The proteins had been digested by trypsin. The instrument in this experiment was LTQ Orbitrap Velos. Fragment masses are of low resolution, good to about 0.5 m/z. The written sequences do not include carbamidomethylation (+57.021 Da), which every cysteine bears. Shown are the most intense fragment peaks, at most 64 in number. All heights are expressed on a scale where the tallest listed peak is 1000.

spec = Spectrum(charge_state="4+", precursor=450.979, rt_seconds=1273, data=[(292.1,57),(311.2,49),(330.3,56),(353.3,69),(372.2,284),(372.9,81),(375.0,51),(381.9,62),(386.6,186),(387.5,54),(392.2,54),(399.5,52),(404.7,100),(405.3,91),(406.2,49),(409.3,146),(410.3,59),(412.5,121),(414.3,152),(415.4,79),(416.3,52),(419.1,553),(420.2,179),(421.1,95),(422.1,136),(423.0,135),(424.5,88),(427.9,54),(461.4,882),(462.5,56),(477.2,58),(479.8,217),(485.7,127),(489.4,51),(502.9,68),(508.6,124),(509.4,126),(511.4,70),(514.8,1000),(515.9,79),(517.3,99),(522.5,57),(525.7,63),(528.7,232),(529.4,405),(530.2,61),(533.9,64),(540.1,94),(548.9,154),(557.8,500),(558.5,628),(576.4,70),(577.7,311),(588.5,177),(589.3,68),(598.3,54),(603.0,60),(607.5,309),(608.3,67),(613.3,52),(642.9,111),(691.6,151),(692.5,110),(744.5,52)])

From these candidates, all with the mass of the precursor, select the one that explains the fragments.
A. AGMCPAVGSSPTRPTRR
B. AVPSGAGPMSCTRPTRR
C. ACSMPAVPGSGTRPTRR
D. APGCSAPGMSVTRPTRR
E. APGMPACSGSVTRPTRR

It is A, AGMCPAVGSSPTRPTRR. The matched b and y ions number 17 for A, 6 for B, 6 for C, 6 for D and 6 for E.

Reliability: secure, 99%
Peak identities: 372.9: b8++, 414.3: y3-H2O, 461.4: y13+++, 485.7: y8++, 511.4: y4-H2O, 514.8: y14+++, 517.3: b5, 529.4: y4, 530.2: y4 M+1, 557.8: y10++, 577.7: y16+++, 588.5: b6, 589.3: b6 M+1, 607.5: y11++, 642.9: y12++, 691.6: y13++, 744.5: b8